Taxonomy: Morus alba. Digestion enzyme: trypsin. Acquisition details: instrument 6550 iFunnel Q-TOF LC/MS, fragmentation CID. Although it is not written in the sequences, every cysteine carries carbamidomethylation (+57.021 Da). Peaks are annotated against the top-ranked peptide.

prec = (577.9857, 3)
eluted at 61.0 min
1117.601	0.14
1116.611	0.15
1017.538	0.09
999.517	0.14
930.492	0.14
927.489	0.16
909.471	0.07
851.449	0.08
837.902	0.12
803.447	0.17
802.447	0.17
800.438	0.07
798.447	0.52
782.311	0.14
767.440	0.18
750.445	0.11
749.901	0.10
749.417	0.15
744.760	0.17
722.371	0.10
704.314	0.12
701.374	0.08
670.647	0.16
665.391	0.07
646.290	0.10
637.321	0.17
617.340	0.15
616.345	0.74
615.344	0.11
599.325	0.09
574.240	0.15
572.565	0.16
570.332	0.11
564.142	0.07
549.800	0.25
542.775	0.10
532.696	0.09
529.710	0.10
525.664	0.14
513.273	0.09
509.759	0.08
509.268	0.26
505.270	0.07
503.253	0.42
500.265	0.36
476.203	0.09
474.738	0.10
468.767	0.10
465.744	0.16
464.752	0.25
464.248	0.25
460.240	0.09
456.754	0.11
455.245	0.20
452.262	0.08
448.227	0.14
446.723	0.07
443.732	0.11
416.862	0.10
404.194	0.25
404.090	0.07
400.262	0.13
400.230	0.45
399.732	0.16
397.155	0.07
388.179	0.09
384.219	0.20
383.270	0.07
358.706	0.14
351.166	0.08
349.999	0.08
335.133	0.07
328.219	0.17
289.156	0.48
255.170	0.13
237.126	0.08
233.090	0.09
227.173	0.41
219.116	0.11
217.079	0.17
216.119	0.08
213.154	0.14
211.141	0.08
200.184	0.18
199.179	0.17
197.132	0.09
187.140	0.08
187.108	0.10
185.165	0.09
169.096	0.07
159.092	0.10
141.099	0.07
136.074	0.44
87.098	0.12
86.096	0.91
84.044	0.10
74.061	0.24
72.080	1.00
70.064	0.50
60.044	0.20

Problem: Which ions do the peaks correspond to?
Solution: Imm-S = 60.04; Imm-P = 70.06; Imm-V = 72.08; Imm-T = 74.06; Imm-L/I = 86.10; Imm-Y = 136.07; internal SV-18 = 169.10; internal SV = 187.11; a2 = 199.18; b2 = 227.17; y2 = 289.16; b3 = 383.27; b7^2 = 384.22; y3 = 404.19; b8-18^2 = 456.75; b8^2 = 465.74; y8-17^2 = 474.74; b9-18^2 = 500.27; y4 = 503.25; b9^2 = 509.27; b10-18^2 = 549.80; y5-17 = 599.33; b11^2 = 615.34; y5 = 616.35; b7-18 = 749.42; b7 = 767.44; y7 = 802.45; y7 iso1 = 803.45; b8 = 930.49; b9-18 = 999.52; b9 = 1017.54; b10 = 1116.61

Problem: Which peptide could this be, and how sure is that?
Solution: {"ILRPDATYSVLVDNR": "99%"}

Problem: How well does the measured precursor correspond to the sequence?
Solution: The deviation from the calculated m/z of 577.9845 is +2.2 ppm.

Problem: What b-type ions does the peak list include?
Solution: b2, b3, b7, b8, b9, b10 and b11.

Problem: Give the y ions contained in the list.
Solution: y2, y3, y4, y5 and y7.